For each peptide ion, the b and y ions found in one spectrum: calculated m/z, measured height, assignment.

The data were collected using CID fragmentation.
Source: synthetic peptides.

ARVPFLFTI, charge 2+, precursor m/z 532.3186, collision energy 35
(932.535 105) "b8";(836.492 26) "y7";(831.488 619) "b7";(737.423 74) "y6";(684.419 268) "b6"
(640.370 6) "y5";(571.335 54) "b5";(496.800 5) "y8^2+";(493.302 46) "y4";(466.771 999) "b8^2+"
(424.267 5) "b4";(416.247 76) "b7^2+";(380.218 169) "y3";(327.214 64) "b3";(233.150 340) "y2"
(228.146 22) "b2"

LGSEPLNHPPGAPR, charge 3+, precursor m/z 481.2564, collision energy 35
(1055.574 1) "y10";(1042.532 1) "b10";(848.426 18) "b8";(845.438 1) "y8";(731.395 4) "y7"
(711.367 9) "b7";(664.839 389) "y13^2+";(636.328 402) "y12^2+";(634.325 7) "b13^2+";(597.324 10) "b6"
(594.336 68) "y6";(592.812 67) "y11^2+";(585.799 8) "b12^2+";(550.280 4) "b11^2+";(528.291 999) "y10^2+"
(521.769 4) "b10^2+";(497.283 24) "y5";(484.240 1) "b5";(479.764 1) "y9^2+";(473.243 31) "b9^2+"
(424.717 44) "b8^2+";(423.222 34) "y8^2+";(400.230 6) "y4";(387.187 85) "b4";(366.201 23) "y7^2+"
(343.209 4) "y3";(297.672 117) "y6^2+";(272.172 4) "y2";(258.145 18) "b3";(249.145 11) "y5^2+"
(175.119 6) "y1";(172.108 5) "y3^2+";(171.113 33) "b2"

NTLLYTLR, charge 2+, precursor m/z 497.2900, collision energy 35
(879.530 7) "y7";(819.461 23) "b7";(778.482 899) "y6";(706.377 41) "b6";(665.398 999) "y5"
(605.329 102) "b5";(552.314 815) "y4";(442.266 504) "b4";(440.269 45) "y7^2+";(389.745 226) "y6^2+"
(389.251 226) "y3";(329.182 398) "b3";(288.203 57) "y2";(216.098 423) "b2";(175.119 24) "y1"

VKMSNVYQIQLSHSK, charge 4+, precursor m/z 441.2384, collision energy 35
(1063.560 1) "b9";(950.476 3) "b8";(822.418 11) "b7";(812.462 13) "y7";(808.417 2) "b14^2+"
(764.901 1) "b13^2+";(702.367 15) "y12^2+";(699.378 32) "y6";(696.371 11) "b12^2+";(659.354 119) "b6"
(658.852 7) "y11^2+";(601.830 91) "y10^2+";(596.313 24) "b10^2+";(571.320 59) "y5";(560.286 100) "b5"
(554.959 159) "y14^3+";(552.296 999) "y9^2+";(539.280 44) "b14^3+";(532.284 38) "b9^2+";(512.261 108) "y13^3+"
(510.270 16) "b13^3+";(475.742 36) "b8^2+";(470.764 338) "y8^2+";(468.581 13) "y12^3+";(458.236 43) "y4"
(439.570 2) "y11^3+";(411.713 73) "b7^2+";(406.735 145) "y7^2+";(401.556 129) "y10^3+";(371.204 22) "y3"
(368.533 233) "y9^3+";(359.211 7) "b3";(350.193 41) "y6^2+";(330.181 112) "b6^2+";(314.179 14) "y8^3+"
(286.164 13) "y5^2+";(280.647 20) "b5^2+";(271.492 9) "y7^3+";(234.145 15) "y2";(228.171 9) "b2"
(223.625 3) "b4^2+";(191.111 3) "y5^3+";(186.106 6) "y3^2+";(180.109 8) "b3^2+";(153.417 1) "y4^3+"
(147.113 13) "y1"

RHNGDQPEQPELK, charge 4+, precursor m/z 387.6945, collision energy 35
(934.413 1) "b8";(840.446 1) "y7";(743.393 1) "y6";(708.317 13) "b6";(701.329 1) "b12^2+"
(696.331 1) "y12^2+";(644.787 7) "b11^2+";(627.802 3) "y11^2+";(614.351 316) "y5";(580.266 8) "b10^2+"
(580.259 8) "b5";(542.269 12) "y9^2+";(531.739 180) "b9^2+";(486.292 478) "y4";(467.888 300) "b12^3+"
(467.710 300) "b8^2+";(465.232 29) "b4";(430.194 14) "b11^3+";(420.727 29) "y7^2+";(408.210 5) "b3"
(403.189 82) "b7^2+";(372.200 19) "y6^2+";(354.829 999) "b9^3+";(354.662 999) "b6^2+";(312.142 826) "b8^3+"
(307.679 43) "y5^2+";(294.167 6) "b2";(290.633 8) "b5^2+";(269.128 42) "b7^3+";(260.197 37) "y2"
(243.650 133) "y4^2+";(233.119 2) "b4^2+";(195.123 7) "y3^2+";(194.091 1) "b5^3+";(147.113 14) "y1"
(136.742 1) "b3^3+"

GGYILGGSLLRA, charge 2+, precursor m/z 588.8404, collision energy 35
(1087.626 1) "b11";(1062.631 1) "y10";(931.525 68) "b10";(899.567 26) "y9";(818.441 33) "b9"
(786.483 215) "y8";(705.357 17) "b8";(673.399 591) "y7";(618.325 35) "b7";(616.378 148) "y6"
(561.303 129) "b6";(560.330 20) "y11^2+";(559.356 60) "y5";(544.317 999) "b11^2+";(531.819 34) "y10^2+"
(504.282 364) "b5";(472.324 47) "y4";(450.287 11) "y9^2+";(393.745 2) "y8^2+";(391.198 146) "b4"
(359.240 83) "y3";(278.114 58) "b3";(246.156 59) "y2"

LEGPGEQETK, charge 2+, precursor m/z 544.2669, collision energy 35
(974.443 25) "y9";(941.421 20) "b9";(845.400 999) "y8";(840.373 66) "b8";(788.378 155) "y7"
(711.331 12) "b7";(691.326 42) "y6";(634.304 24) "y5";(583.272 20) "b6";(505.262 62) "y4"
(487.725 79) "y9^2+";(454.230 6) "b5";(423.204 561) "y8^2+";(397.208 5) "b4";(394.693 58) "y7^2+"
(377.203 16) "y3";(346.167 1) "y6^2+";(300.155 63) "b3";(248.160 60) "y2";(243.134 250) "b2"

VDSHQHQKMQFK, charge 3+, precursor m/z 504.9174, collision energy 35
(1219.564 1) "b10";(1091.505 1) "b9";(1074.551 12) "y8";(960.465 2) "b8";(946.493 25) "y7"
(832.370 19) "b7";(809.434 39) "y6";(707.338 762) "y11^2+";(704.311 84) "b6";(683.820 188) "b11^2+"
(681.375 104) "y5";(649.825 999) "y10^2+";(610.285 46) "b10^2+";(606.309 236) "y9^2+";(567.252 38) "b5"
(553.280 109) "y4";(546.256 12) "b9^2+";(537.779 91) "y8^2+";(480.736 43) "b8^2+";(473.750 66) "y7^2+"
(439.194 54) "b4";(422.240 62) "y3";(416.688 73) "b7^2+";(405.221 84) "y6^2+";(352.659 20) "b6^2+"
(341.191 13) "y5^2+";(302.135 14) "b3";(294.181 35) "y2";(284.130 28) "b5^2+";(277.144 6) "y4^2+"
(220.100 2) "b4^2+";(215.103 84) "b2";(147.113 6) "y1"

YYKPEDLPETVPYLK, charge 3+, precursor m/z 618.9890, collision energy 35
(1400.731 1) "y12";(1335.647 3) "b11";(1236.578 3) "b10";(1174.635 1) "y10";(1135.531 10) "b9"
(1059.609 2) "y9";(1006.488 1) "b8";(946.524 299) "y8";(909.435 999) "b7";(854.927 44) "b14^2+"
(849.472 168) "y7";(846.448 44) "y14^2+";(798.385 25) "b13^2+";(796.351 147) "b6";(764.917 248) "y13^2+"
(720.429 262) "y6";(716.853 6) "b12^2+";(700.869 90) "y12^2+";(681.324 30) "b5";(668.327 124) "b11^2+"
(652.343 3) "y11^2+";(587.821 4) "y10^2+";(568.269 192) "b9^2+";(552.282 6) "b4";(530.308 41) "y9^2+"
(520.313 371) "y4";(503.748 88) "b8^2+";(455.229 436) "b3";(425.239 1) "y7^2+";(423.260 18) "y3"
(398.679 15) "b6^2+";(360.718 11) "y6^2+";(341.166 2) "b5^2+";(327.134 57) "b2";(310.194 12) "y5^2+"
(276.644 1) "b4^2+";(260.660 13) "y4^2+";(260.197 13) "y2";(228.118 5) "b3^2+";(212.134 1) "y3^2+"

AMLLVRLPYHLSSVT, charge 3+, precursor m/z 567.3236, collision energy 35
(1194.682 1) "b10";(1057.623 1) "b9";(1016.541 3) "y9";(903.457 19) "y8";(814.963 10) "y14^2+"
(806.404 6) "y7";(797.507 10) "b7";(790.953 999) "b14^2+";(749.443 598) "y13^2+";(741.419 126) "b13^2+"
(697.902 24) "b12^2+";(692.901 195) "y12^2+";(684.423 31) "b6";(654.386 6) "b11^2+";(643.341 2) "y6"
(636.359 143) "y11^2+";(597.844 9) "b10^2+";(586.825 22) "y10^2+";(529.315 5) "b9^2+";(528.321 18) "b5"
(508.774 4) "y9^2+";(452.232 14) "y8^2+";(447.783 4) "b8^2+";(429.253 24) "b4";(399.257 17) "b7^2+"
(393.198 2) "y4";(342.715 12) "b6^2+";(322.174 1) "y6^2+";(316.169 32) "b3";(306.166 1) "y3"
(219.134 3) "y2";(203.085 37) "b2"

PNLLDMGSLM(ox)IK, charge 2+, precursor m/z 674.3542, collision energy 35
(1250.648 64) "y11";(1201.596 61) "b11";(1136.605 325) "y10";(1088.511 43) "b10";(1023.521 565) "y9"
(941.476 36) "b9";(910.437 999) "y8";(828.392 28) "b8";(795.410 619) "y7";(741.360 36) "b7"
(684.339 62) "b6";(664.370 468) "y6";(607.348 131) "y5";(568.806 8) "y10^2+";(553.298 448) "b5"
(520.316 74) "y4";(512.264 4) "y9^2+";(455.722 6) "y8^2+";(438.271 195) "b4";(407.232 86) "y3"
(398.209 3) "y7^2+";(325.187 472) "b3";(260.197 32) "y2";(212.103 254) "b2"

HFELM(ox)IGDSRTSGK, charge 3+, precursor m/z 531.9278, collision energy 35
(1180.599 1) "y11";(1067.515 2) "y10";(1046.461 5) "b9";(959.429 237) "b8";(920.480 56) "y9"
(844.402 12) "b7";(807.396 229) "y8";(787.381 49) "b6";(750.374 97) "y7";(728.859 999) "y13^2+"
(724.335 175) "b13^2+";(695.825 95) "b12^2+";(674.297 268) "b5";(655.324 663) "y12^2+";(652.309 26) "b11^2+"
(635.347 106) "y6";(601.785 41) "b10^2+";(590.803 183) "y11^2+";(548.315 23) "y5";(460.743 103) "y9^2+"
(422.705 22) "b7^2+";(414.177 75) "b3";(404.201 95) "y8^2+";(394.194 11) "b6^2+";(392.214 33) "y4"
(375.691 23) "y7^2+";(337.652 140) "b5^2+";(318.177 832) "y6^2+";(291.166 27) "y3";(285.135 278) "b2"
(264.134 7) "b4^2+";(204.134 26) "y2"